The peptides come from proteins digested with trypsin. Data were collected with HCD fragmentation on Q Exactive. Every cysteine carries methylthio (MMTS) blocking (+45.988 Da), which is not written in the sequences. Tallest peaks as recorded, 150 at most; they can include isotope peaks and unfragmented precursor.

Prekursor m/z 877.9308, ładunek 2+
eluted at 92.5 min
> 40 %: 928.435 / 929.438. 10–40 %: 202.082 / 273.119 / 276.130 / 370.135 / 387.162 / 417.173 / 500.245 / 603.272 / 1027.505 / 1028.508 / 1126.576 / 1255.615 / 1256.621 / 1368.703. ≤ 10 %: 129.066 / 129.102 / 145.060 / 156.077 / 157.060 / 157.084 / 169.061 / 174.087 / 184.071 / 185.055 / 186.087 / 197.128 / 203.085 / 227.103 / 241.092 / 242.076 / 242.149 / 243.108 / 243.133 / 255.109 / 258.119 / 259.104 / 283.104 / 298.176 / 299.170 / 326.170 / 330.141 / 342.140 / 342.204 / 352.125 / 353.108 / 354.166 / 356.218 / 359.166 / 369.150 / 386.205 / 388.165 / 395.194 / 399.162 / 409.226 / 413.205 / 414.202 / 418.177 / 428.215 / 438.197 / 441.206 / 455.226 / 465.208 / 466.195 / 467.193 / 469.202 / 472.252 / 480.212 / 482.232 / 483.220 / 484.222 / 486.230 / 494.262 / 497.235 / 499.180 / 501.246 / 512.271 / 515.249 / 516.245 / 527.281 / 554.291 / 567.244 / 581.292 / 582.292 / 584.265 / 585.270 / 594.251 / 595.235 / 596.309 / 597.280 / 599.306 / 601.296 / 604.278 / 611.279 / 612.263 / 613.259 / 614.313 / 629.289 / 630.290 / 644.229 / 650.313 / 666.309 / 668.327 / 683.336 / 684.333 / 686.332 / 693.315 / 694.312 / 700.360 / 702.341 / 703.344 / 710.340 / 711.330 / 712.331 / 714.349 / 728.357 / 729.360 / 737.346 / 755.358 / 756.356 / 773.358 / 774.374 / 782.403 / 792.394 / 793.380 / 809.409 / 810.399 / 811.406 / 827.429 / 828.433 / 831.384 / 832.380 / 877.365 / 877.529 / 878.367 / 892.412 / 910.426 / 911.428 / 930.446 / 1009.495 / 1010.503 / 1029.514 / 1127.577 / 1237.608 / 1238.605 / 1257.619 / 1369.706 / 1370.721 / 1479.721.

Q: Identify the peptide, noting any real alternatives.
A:
  NSGQIEVVPEVSVSSSH (confidence 0.99)

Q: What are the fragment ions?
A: 145.060 = SG internal; 156.077 = y1; 174.087 = a2; 184.071 = b2-H2O; 185.055 = b2-NH3; 186.087 = GQ internal; 197.128 = VP internal; 202.082 = b2; 203.085 = b2 iso1; 227.103 = PE internal; 241.092 = b3-H2O; 242.076 = b3-NH3; 242.149 = QI internal; 243.108 = y2; 243.133 = IE internal; 255.109 = SGQ-H2O internal; 259.104 = b3; 273.119 = SGQ internal; 299.170 = GQI internal; 326.170 = VPE internal; 330.141 = y3; 342.204 = IEV internal; 359.166 = a4; 369.150 = b4-H2O; 370.135 = b4-NH3; 386.205 = SGQI internal; 387.162 = b4; 388.165 = b4 iso1; 399.162 = y4-H2O; 413.205 = PEVS internal; 417.173 = y4; 418.177 = y4 iso1; 428.215 = GQIE internal; 472.252 = a5; 482.232 = b5-H2O; 483.220 = b5-NH3; 484.222 = b5-NH3 iso1; 500.245 = b5; 501.246 = b5 iso1; 512.271 = PEVSV internal; 516.245 = y5; 599.306 = PEVSVS internal; 601.296 = a6; 603.272 = y6; 604.278 = y6 iso1; 611.279 = b6-H2O; 612.263 = b6-NH3; 629.289 = b6; 630.290 = b6 iso1; 700.360 = a7; 702.341 = y7; 703.344 = y7 iso1; 710.340 = b7-H2O; 711.330 = b7-NH3; 712.331 = b7-NH3 iso1; 728.357 = b7; 729.360 = b7 iso1; 809.409 = b8-H2O; 810.399 = b8-NH3; 811.406 = b8-NH3 iso1; 827.429 = b8; 828.433 = b8 iso1; 831.384 = y8; 832.380 = y8 iso1; 910.426 = y9-H2O; 911.428 = y9-H2O iso1; 928.435 = y9; 929.438 = y9 iso1; 930.446 = y9 iso2; 1009.495 = y10-H2O; 1010.503 = y10-H2O iso1; 1027.505 = y10; 1028.508 = y10 iso1; 1029.514 = y10 iso2; 1126.576 = y11; 1127.577 = y11 iso1; 1237.608 = y12-H2O; 1238.605 = y12-H2O iso1; 1255.615 = y12; 1256.621 = y12 iso1; 1257.619 = y12 iso2; 1368.703 = y13; 1369.706 = y13 iso1; 1479.721 = y14-NH3

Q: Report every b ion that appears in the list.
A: b2, b3, b4, b5, b6, b7 and b8.

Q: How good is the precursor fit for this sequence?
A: Against the calculated m/z of 877.9314, the error is -0.7 ppm.

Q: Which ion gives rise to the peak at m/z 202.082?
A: The peak at m/z 202.082 is the ion b2, which here means the first 2 residues (NS), charge 1+.